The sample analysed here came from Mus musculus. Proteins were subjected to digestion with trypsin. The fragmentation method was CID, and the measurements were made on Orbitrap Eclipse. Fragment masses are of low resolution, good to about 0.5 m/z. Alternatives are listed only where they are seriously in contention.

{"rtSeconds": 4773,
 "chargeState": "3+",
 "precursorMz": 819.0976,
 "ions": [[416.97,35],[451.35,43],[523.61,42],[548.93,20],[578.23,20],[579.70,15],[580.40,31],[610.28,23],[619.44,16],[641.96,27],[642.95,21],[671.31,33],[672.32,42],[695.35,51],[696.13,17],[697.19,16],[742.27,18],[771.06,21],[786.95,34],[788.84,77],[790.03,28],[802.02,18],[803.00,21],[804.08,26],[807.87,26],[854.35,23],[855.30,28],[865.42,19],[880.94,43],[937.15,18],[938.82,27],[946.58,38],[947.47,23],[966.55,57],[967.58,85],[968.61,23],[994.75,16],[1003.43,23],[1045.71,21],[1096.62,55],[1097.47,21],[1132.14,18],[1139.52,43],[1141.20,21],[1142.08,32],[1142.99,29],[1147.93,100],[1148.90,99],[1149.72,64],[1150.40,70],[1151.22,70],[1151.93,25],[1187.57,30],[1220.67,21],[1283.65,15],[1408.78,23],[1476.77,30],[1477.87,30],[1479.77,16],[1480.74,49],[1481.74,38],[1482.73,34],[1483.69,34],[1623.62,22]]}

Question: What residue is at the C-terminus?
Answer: It is lysine (K).

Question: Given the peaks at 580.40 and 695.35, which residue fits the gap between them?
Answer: A difference of 114.95 is observed; it matches aspartate (D), residue mass 115.03.

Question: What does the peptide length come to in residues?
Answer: 14 residues.

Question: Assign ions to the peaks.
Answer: y_1+ +K[+304.2071] 451.35, y_2+ +E 580.40, y_3+ +D 695.35, y_4++ +H 416.97, y_5+ +N 946.58, y_6+ +V 1045.71, y_6++ 523.61, b_6+ 1096.62, b_6++ 548.93, b_7++ +W 641.96, b_11++ 880.94, b_12++ +D 938.82, b_13++ +E 1003.43, b_2+ or y_7-H2O++ 578.23, y_5+ iso1 947.47, b_6+ iso1 1097.47

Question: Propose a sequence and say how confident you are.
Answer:
#1 [+304.2071]-C[+57.0215]IYINQWQVNHDEK[+304.2071], probability 0.99

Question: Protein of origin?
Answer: Cytochrome P450 1A2 (Cyp1a2, P00186), residues 404 to 417.

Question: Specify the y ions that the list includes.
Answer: y1, y2, y3, y4, y5 and y6.